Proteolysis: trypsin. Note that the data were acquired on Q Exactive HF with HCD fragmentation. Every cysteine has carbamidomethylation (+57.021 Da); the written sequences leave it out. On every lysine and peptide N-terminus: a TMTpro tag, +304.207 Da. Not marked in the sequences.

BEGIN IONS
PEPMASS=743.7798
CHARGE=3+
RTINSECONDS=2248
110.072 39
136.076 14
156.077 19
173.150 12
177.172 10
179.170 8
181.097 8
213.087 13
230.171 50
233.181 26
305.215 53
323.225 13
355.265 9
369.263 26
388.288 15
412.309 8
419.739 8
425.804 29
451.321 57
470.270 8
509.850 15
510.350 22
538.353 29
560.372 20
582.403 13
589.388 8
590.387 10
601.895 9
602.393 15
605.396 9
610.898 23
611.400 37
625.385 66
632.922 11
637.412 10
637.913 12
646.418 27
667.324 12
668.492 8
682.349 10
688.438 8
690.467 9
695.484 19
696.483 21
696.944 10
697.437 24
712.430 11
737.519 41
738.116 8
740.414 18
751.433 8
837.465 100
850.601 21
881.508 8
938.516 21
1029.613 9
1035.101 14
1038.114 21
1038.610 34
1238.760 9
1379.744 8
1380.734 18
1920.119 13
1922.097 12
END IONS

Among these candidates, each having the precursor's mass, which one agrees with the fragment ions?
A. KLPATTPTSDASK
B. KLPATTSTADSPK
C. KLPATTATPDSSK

Candidate C: KLPATTATPDSSK. Counting the matched b and y ions gives 10 for A, 9 for B and 16 for C.

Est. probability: 99%
Annotated peaks: 213.087 int. PD; 305.215 whole tag; 369.263 b1^2; 425.804 b2^2; 451.321 y1; 509.850 b4^2; 538.353 y2; 560.372 b5^2; 601.895 b6-18^2; 610.898 b6^2; 625.385 y3; 637.412 b7-18^2; 637.913 b7-18^2 M+1; 646.418 b7^2; 696.944 b8^2; 737.519 b1; 740.414 y4; 837.465 y5; 850.601 b2; 881.508 b12-17^2; 938.516 y6; 1379.744 y11